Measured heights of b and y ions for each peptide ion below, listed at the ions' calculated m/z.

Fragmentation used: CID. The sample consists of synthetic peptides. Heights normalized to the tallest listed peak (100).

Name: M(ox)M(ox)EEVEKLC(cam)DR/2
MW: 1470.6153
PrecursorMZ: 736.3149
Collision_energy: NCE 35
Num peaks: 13
450.177 50 y3
553.163 33 b4
563.261 67 y4
589.280 33 y9^2+
652.232 33 b5
662.797 17 y10^2+
691.356 100 y5
781.274 17 b6
820.398 50 y6
919.467 67 y7
1048.509 33 y8
1177.552 33 y9
1297.511 33 b10

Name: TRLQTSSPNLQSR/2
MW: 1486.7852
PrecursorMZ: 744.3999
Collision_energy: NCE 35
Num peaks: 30
258.156 14 b2
262.151 7 y2
357.698 2 y6^2+
371.240 9 b3
390.210 11 y3
436.235 3 b8^2+
493.257 4 b9^2+
495.254 1 y9^2+
499.299 21 b4
503.294 12 y4
549.799 14 b10^2+
600.346 21 b5
613.828 2 b11^2+
615.826 2 y11^2+
617.337 8 y5
657.344 5 b12^2+
687.378 24 b6
693.876 24 y12^2+
714.389 100 y6
774.410 60 b7
801.421 55 y7
871.463 7 b8
888.453 84 y8
985.506 41 b9
989.501 88 y9
1098.590 38 b10
1117.560 39 y10
1226.649 28 b11
1230.644 82 y11
1313.681 26 b12

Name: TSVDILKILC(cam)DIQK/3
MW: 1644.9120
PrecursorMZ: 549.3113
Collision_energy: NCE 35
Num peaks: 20
189.087 6 b2
388.255 3 y3
403.182 2 b4
435.768 1 b8^2+
445.244 2 y7^2+
492.310 2 b9^2+
503.282 1 y4
509.292 3 y8^2+
516.266 2 b5
565.834 6 y9^2+
622.376 10 y10^2+
629.350 2 b6
663.313 7 y5
679.889 51 y11^2+
729.423 100 y12^2+
757.445 1 b7
772.939 12 y13^2+
776.397 3 y6
870.529 2 b8
889.481 1 y7

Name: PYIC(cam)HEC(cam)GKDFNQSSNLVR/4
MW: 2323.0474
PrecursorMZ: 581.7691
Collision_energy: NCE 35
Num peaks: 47
175.119 3 y1
261.123 9 b2
274.187 7 y2
336.152 4 b5^2+
338.193 1 y6^2+
374.207 3 b3
387.271 7 y3
400.673 8 b6^2+
402.222 1 y7^2+
459.244 2 y8^2+
469.866 4 b11^3+
480.689 3 b7^2+
501.314 18 y4
507.880 6 b12^3+
509.199 5 b8^2+
534.238 5 b4
550.566 13 b13^3+
551.927 6 y14^3+
573.247 38 b9^2+
588.346 32 y5
590.291 3 y10^2+
597.613 10 y15^3+
608.587 3 b15^3+
630.760 6 b10^2+
646.602 5 b16^3+
650.956 19 y16^3+
654.339 2 y11^2+
671.297 10 b5
675.378 49 y6
682.849 19 y12^2+
684.296 6 b17^3+
688.651 100 y17^3+
704.295 15 b11^2+
717.319 2 b18^3+
761.316 9 b12^2+
762.865 14 y13^2+
800.340 3 b6
803.437 8 y7
825.345 4 b13^2+
827.386 11 y14^2+
868.861 2 b14^2+
895.916 6 y15^2+
917.480 2 y8
960.370 2 b7
969.399 2 b16^2+
975.931 1 y16^2+
1017.392 1 b8

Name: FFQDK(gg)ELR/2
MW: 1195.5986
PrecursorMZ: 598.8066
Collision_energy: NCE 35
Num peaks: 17
175.119 6 y1
288.203 40 y2
295.144 24 b2
330.195 2 y4^2+
390.687 2 b5^2+
417.246 23 y3
423.203 13 b3
451.738 18 y6^2+
525.272 52 y7^2+
538.230 20 b4
659.383 42 y4
774.410 82 y5
780.367 11 b5
902.469 100 y6
909.410 24 b6
1022.494 22 b7
1049.537 4 y7

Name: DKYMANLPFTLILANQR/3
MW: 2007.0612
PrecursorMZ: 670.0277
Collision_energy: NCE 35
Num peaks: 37
244.129 12 b2
301.174 2 y5^2+
303.178 4 y2
357.716 4 y6^2+
407.193 2 b3
414.259 2 y7^2+
417.220 54 y3
418.702 10 b7^2+
464.782 2 y8^2+
488.258 82 y4
538.233 8 b4
540.763 4 b9^2+
586.843 11 y10^2+
591.287 7 b10^2+
601.342 73 y5
609.270 8 b5
643.385 7 y11^2+
647.829 43 b11^2+
700.406 2 y12^2+
704.371 71 b12^2+
714.426 32 y6
723.313 10 b6
735.925 3 y13^2+
760.913 71 b13^2+
796.431 59 b14^2+
801.445 3 y14^2+
827.510 5 y7
836.397 15 b7
853.453 10 b15^2+
882.977 100 y15^2+
917.482 16 b16^2+
928.557 4 y8
933.450 2 b8
1080.518 2 b9
1181.566 2 b10
1294.650 6 b11
1407.734 2 b12

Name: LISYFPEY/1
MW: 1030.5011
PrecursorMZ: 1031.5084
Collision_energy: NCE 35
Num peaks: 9
311.124 2 y2
408.177 100 y3
477.271 3 b4
555.245 40 y4
624.339 60 b5
718.308 9 y5
721.392 24 b6
805.340 13 y6
850.435 76 b7